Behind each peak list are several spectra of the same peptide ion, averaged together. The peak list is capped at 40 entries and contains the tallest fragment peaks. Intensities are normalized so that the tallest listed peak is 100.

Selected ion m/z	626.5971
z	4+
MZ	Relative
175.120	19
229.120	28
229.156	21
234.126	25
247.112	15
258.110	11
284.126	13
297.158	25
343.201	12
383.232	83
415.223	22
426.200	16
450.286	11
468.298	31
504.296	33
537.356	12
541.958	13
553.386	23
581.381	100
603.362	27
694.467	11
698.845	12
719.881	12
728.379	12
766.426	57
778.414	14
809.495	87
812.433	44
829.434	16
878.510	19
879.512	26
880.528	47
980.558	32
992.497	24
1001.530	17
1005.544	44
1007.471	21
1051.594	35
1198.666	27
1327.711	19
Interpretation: RLPTIIDAPAQEFATIYVSGGKR, 99%
Modified residues: none
Formula: C113H183N31O33
Backbone bonds with an ion: 14 of 22
Organism: Escherichia coli
Assigned peaks: b5 = 581.381, b7 = 809.495, y7 = 766.426, b8 = 880.528, y15++ = 812.433, y10 = 1051.594, y5 = 504.296, y9 = 980.558, b4 = 468.298, internal-ID = 229.120, y11 = 1198.666, y6 = 603.362, y8 = 879.512, internal-PAQ = 297.158, a5 = 553.386, y1 = 175.120, y12 = 1327.711, internal-PAQE = 426.200, y15+++ = 541.958, internal-DAP = 284.126, y13-NH3++ = 719.881, internal-QE = 258.110, b4-H2O = 450.286, b6 = 694.467

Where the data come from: Species of origin: Escherichia coli. Fragment ions were generated by HCD.